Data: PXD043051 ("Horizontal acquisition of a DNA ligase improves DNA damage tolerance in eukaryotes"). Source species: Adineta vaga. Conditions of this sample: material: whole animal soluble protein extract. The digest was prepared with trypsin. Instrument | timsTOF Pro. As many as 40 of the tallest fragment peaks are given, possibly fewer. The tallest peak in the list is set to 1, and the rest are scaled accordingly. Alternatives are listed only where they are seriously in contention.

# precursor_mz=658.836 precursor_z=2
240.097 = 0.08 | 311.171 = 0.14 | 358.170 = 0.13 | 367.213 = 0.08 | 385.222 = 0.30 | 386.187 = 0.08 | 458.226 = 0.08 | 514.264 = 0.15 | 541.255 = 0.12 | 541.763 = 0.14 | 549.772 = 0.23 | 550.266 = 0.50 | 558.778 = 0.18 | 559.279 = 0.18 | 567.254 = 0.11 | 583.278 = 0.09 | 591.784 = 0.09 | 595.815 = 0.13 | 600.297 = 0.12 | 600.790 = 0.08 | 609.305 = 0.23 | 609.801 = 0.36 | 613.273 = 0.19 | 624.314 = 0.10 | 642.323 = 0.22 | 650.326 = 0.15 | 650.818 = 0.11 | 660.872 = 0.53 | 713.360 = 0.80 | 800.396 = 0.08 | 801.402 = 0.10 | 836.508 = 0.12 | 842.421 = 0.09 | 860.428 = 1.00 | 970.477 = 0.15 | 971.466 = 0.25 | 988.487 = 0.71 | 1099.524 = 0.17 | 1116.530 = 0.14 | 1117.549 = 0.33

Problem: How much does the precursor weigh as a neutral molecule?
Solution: 1315.657 Da, from (m/z − 1.00728) × 2.

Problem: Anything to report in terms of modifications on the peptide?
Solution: No modification to report.

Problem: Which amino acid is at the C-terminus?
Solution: K, that is, lysine.

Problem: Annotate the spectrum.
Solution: 311.171 -> b3-18; 358.170 -> internal-TQQ; 367.213 -> y3-18; 385.222 -> y3; 514.264 -> y4; 549.772 -> y9-18^2+; 550.266 -> y9-17^2+; 558.778 -> y9^2+; 559.279 -> y9^2+ isotope; 600.297 -> y10-18^2+; 600.790 -> y10-17^2+; 609.305 -> y10^2+; 624.314 -> y5-18; 642.323 -> y5; 650.326 -> p-17^2+; 713.360 -> y6; 842.421 -> y7-18; 860.428 -> y7; 970.477 -> y8-18; 971.466 -> y8-17; 988.487 -> y8; 1099.524 -> y9-17

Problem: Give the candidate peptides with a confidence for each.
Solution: VTQQFAQEHTK - 0.99

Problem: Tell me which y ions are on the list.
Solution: y3, y4, y5, y6, y7, y8, y9 and y10.

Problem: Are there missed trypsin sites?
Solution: It has none.

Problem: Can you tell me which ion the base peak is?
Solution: Peak m/z 860.428 -> y7: the last 7 residues (FAQEHTK), charge 1+.